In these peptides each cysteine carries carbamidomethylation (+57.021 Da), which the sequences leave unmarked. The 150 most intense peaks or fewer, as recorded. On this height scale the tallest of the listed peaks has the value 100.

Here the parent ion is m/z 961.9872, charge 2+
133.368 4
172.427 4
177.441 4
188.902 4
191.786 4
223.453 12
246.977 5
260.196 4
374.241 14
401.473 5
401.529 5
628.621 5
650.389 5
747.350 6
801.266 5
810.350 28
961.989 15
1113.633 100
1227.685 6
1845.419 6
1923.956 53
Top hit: KYM[Oxidation]QENPPPTAYLNLK
P(correct): 0.90
Modified residues: oxidation on M3
Molecular formula: C87H135N21O26S
Monoisotopic mass: 1921.9608 Da
Mass error: -0.5 ppm
Cleavages seen: 5 of 15
Protein: Uncharacterized aminotransferase OR putativesoluble hydrogenase, small subunit (NVIE_011960, A0A060HFQ8)
Protein positions: 209-224
Organism: Nitrososphaera viennensis
Neutral mass: 1921.960 Da
What each peak is:
260.20,y(2)
374.24,y(3)
650.39,y(5)
810.35,b(6)
961.99,p^2
1113.63,y(10)
1227.69,y(11)

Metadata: The biological material was derived from Nitrososphaera viennensis EN76. Sample conditions: strain: EN76; material: cells; treatment: copper limitation (TETA chelator); time: 13 days; extract: TRIzol protein extract. Peptides were produced with trypsin as the protease. Recorded on Q Exactive Plus. Fragments with a clear isotope pattern were recalculated as singly charged ions.